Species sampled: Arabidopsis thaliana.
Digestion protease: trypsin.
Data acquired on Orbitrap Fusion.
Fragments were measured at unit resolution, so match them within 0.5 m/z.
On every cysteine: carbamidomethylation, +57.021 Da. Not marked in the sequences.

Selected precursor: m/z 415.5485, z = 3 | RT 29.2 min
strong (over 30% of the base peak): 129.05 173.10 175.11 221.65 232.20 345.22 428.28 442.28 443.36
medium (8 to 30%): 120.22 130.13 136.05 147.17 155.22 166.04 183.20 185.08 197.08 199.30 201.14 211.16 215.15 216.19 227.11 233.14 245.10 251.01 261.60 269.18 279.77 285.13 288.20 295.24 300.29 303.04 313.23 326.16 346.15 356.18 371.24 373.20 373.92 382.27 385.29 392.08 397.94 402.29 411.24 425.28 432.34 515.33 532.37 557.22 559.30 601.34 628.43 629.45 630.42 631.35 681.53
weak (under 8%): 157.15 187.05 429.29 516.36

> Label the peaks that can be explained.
[(173.10, "y3++"), (175.11, "y1"), (221.65, "y4++"), (232.20, "y2"), (295.24, "b3-H2O"), (313.23, "b3"), (345.22, "y3"), (402.29, "b7++"), (411.24, "b4-NH3"), (425.28, "y4-NH3"), (428.28, "b4"), (429.29, "b4 M+1"), (442.28, "y4"), (443.36, "y4 M+1"), (557.22, "y5"), (559.30, "b5")]

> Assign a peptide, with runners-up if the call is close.
KLADMEDPIGR
Confidence in the match: 99%

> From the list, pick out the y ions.
y1, y2, y3, y4 and y5.

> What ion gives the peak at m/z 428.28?
The annotation at m/z 428.28 is b4, which stands for the first 4 residues (KLAD), charge 1+.